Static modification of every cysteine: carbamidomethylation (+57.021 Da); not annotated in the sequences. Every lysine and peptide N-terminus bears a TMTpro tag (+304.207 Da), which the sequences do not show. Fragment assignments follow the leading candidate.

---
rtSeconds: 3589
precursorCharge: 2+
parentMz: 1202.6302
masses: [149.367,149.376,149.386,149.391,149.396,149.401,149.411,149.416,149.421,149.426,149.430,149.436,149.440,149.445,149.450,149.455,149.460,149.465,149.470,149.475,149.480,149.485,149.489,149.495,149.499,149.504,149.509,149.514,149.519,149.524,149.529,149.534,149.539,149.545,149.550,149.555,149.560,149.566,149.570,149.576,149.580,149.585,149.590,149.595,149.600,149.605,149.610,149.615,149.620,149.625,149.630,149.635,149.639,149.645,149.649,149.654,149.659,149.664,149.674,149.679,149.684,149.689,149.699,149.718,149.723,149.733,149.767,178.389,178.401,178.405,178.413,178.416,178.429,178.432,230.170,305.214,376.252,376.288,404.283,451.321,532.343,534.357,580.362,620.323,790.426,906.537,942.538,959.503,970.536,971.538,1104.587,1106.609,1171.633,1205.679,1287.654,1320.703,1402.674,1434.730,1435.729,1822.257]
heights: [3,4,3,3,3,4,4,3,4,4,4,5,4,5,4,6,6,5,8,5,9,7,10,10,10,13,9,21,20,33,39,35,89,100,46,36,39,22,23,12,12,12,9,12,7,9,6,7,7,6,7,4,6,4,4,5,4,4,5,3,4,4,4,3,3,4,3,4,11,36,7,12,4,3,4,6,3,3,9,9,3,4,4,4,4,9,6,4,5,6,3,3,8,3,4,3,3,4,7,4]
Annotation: y1+ = 451.321, y5+ = 970.536, b1+ = 404.283, b2+ = 532.343, b4+ = 790.426, b10+ = 1434.730, y2-CH4SO+ = 534.357, y5-CH4SO+ = 906.537, a1+ = 376.288, cleaved tag = 305.214, y5+ iso1 = 971.538, b10+ iso1 = 1435.729
Possible sequences:
- VQEETTLVDDPFQM[Oxidation]K: 90%
Modifications: oxidation on M14
Mass error: -1.3 ppm
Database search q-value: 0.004
Taxon: Homo sapiens
Order not shown by the fragments: T5-D10, P11-M14

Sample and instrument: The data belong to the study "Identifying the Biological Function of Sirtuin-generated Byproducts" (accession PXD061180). Sample source (organism): Homo sapiens. Experimental condition: strain: HCT116; material: cell lysate; extract: soluble fraction after 48-58 °C heat gradient; multiplexed treatments: water control, O-acetyl-ADP-ribose, ADP-ribose, nicotinamide, NAD, AMP (1 mM each). Protease used: trypsin. Acquisition details: instrument Orbitrap Fusion Lumos, fragmentation HCD.